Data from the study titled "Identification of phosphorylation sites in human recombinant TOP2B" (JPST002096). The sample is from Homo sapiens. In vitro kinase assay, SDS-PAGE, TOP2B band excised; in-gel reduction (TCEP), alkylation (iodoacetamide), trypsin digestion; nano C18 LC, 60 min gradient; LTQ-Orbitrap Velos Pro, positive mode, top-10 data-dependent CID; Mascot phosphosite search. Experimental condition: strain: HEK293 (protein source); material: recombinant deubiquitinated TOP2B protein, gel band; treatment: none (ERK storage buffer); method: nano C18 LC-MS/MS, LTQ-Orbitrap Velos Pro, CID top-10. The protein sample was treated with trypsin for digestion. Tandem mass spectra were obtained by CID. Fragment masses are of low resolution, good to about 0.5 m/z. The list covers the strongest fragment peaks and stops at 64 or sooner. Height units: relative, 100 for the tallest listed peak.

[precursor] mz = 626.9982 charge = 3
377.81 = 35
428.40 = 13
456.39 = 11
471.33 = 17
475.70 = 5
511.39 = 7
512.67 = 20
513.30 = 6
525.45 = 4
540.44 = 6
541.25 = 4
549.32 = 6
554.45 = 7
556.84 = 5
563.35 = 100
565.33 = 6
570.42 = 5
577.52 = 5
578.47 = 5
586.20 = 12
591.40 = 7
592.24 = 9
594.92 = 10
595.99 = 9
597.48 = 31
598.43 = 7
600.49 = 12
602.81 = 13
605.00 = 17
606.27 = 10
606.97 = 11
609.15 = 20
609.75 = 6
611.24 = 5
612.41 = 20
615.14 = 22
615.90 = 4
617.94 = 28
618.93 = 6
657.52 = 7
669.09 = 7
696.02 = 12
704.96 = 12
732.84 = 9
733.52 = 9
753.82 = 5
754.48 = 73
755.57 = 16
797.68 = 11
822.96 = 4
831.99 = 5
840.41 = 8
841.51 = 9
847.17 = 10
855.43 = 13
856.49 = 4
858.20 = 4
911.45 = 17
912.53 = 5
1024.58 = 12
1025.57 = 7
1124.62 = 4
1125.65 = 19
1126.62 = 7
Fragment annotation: 471.33 is y4; 570.42 is y5 +V; 657.52 is y6 +S; 754.48 is y7 +P; 377.81 is y7(2+); 855.43 is y8 +T; 428.40 is y8(2+); 525.45 is b6; 840.41 is b9 +GEE; 911.45 is b10 +A; 456.39 is b10(2+); 1024.58 is b11 +L; 512.67 is b11(2+); 1125.65 is b12 +T; 563.35 is b12(2+); 847.17 is y17-H2O(2+); 602.81 is b13-H2O(2+); 696.02 is b15-H2O(2+); 755.57 is y7 isotope; 856.49 is y8 isotope; 912.53 is b10 isotope; 1025.57 is b11 isotope; 1126.62 is b12 isotope
Candidate peptides:
* APVEGAGEEALTPSVPINK (90%)
Formula: C82H135N21O29
Calculated mass: 1877.9735 Da
Cleavages seen: 8 of 18
Species: Homo sapiens
Peptide ends: one end was not made by the enzyme